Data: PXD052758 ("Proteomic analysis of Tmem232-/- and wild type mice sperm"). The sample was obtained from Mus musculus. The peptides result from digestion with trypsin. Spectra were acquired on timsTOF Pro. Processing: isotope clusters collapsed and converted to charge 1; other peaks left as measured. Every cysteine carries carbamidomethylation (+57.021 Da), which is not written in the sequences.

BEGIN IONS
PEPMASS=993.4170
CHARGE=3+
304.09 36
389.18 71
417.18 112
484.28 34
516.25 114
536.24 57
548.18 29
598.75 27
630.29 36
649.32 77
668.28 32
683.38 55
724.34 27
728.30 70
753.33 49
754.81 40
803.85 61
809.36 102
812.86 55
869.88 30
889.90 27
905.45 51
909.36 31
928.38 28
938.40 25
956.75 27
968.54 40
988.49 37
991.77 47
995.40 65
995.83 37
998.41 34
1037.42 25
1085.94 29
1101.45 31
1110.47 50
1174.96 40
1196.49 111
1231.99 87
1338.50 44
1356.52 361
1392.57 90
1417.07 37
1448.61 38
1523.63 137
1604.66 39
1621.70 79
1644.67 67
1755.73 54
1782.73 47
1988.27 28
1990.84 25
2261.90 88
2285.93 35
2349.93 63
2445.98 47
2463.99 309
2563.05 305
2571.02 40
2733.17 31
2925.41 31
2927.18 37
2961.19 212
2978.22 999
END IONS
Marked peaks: 536.24 -> y4 | 649.32 -> y5 | 809.36 -> y6 | 938.40 -> y7 | 995.40 -> y8 | 1196.49 -> y10 | 598.75 -> y10²⁺ | 1356.52 -> y11 | 728.30 -> y12²⁺ | 2261.90 -> y20 | 1174.96 -> y21²⁺ | 1231.99 -> y22²⁺ | 304.09 -> b3 | 417.18 -> b4 | 516.25 -> b5 | 630.29 -> b6 | 668.28 -> b13²⁺ | 1392.57 -> b14 | 1523.63 -> b15 | 1782.73 -> b17 | 389.18 -> y3-H2O | 1338.50 -> y11-H2O | 2445.98 -> y22-NH3 | 1604.66 -> b16-H2O | 2978.22 -> parent
Peptide matches:
1) DMGLVNSGTKCGDGMVCSNGECIEMEK - 0.99
Intensity explained: 56%
Backbone bonds with an ion: 15 of 26
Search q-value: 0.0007
Precursor neutral mass: 2977.229 Da
Order not fixed by the main ion series: D1-G3, G8-D13, S18-N19, E24-K27